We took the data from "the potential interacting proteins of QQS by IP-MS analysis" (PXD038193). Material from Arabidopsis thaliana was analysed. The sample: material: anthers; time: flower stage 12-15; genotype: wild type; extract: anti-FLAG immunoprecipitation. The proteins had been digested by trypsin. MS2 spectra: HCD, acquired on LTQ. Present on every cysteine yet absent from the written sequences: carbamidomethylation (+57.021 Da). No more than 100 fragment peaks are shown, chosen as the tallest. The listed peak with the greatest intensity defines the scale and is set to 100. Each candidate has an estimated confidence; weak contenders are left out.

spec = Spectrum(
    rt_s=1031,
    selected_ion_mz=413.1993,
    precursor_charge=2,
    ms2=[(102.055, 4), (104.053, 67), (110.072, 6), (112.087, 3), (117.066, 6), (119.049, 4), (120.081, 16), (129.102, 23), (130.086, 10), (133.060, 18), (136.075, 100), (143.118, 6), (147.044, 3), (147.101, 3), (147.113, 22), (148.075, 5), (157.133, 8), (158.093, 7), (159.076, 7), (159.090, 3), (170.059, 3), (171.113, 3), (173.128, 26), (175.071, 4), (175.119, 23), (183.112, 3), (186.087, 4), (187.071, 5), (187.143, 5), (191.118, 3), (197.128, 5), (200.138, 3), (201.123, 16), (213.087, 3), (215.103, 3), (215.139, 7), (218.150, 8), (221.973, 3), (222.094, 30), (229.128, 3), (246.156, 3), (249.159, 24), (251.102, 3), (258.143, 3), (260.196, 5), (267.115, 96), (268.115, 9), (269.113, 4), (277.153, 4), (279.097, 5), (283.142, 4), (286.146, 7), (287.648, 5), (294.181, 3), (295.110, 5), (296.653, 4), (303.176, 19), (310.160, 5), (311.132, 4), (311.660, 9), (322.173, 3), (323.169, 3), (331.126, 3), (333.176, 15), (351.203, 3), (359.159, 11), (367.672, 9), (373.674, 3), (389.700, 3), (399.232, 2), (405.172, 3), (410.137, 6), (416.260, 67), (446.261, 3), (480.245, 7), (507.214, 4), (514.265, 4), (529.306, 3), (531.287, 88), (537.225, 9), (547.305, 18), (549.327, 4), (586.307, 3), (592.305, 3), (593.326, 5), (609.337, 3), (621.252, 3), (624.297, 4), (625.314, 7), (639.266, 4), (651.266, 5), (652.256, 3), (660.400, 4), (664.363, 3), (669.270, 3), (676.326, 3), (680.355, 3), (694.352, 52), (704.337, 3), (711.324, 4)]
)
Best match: MYDLGAR, almost certain
Mods: none
Elemental formula: C35H56N10O11S
Calculated monoisotopic mass: 824.3851 Da
Precursor mass error: -1.2 ppm
Share of listed intensity explained: 52%
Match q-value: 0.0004
Ions assigned: 104.053 [Imm-M], 112.087 [Imm-R-NH3], 136.075 [Imm-Y], 143.118 [internal LG-CO], 158.093 [y1-NH3], 171.113 [internal LG], 175.119 [y1], 229.128 [y2-NH3], 246.156 [y2], 251.102 [internal YD-CO], 267.115 [a2], 279.097 [internal YD], 295.110 [b2], 303.176 [y3], 399.232 [y4-NH3], 410.137 [b3], 416.260 [y4], 514.265 [y5-NH3], 531.287 [y5], 694.352 [y6]